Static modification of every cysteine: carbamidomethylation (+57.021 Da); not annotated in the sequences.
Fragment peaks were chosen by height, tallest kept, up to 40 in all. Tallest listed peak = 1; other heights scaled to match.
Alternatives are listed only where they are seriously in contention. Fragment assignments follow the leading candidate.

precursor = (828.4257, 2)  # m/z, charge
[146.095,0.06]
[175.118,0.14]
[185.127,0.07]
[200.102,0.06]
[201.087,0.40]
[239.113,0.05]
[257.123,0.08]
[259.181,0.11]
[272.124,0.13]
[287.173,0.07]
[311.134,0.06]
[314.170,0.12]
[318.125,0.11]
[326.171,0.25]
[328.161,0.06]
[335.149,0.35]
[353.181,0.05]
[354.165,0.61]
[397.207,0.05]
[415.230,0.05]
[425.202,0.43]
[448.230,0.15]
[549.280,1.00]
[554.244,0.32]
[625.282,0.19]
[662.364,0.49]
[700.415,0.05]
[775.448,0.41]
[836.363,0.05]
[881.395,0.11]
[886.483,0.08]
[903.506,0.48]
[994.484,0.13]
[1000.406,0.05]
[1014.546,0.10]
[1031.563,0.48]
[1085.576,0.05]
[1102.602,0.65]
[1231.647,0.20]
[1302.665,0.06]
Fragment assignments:
175.118	y1 +R
335.149	y2 +C
448.230	y3 +I
549.280	y4 +T
662.364	y5 +I
775.448	y6 +L
903.506	y7 +Q
1031.563	y8 +Q
1102.602	y9 +A
1231.647	y10 +E
354.165	b3 +[-17.0265]-QEI
425.202	b4 +A
554.244	b5 +E
625.282	b6 +A
881.395	b8 +QQ
994.484	b9 +L
318.125	y2-17
886.483	y7-17
1014.546	y8-17
1085.576	y9-17
326.171	a3
397.207	a4
185.127	int IA
200.102	int AQ
201.087	int AE
257.123	int QQ
272.124	int AEA
314.170	int EIA
328.161	int AQQ
Peptide: [-17.0265]-QEIAEAQQLITICR
Probability correct: 99%
Mods: cyclisation to pyroglutamate on the N-terminus
Elemental formula: C70H118N20O24S
Bonds covered: 11 of 13
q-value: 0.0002
Neutral mass: 1654.837 Da

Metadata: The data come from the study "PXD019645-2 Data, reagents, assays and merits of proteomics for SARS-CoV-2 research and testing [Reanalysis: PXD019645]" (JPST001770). The protease used was trypsin. Acquired on Orbitrap Fusion Lumos.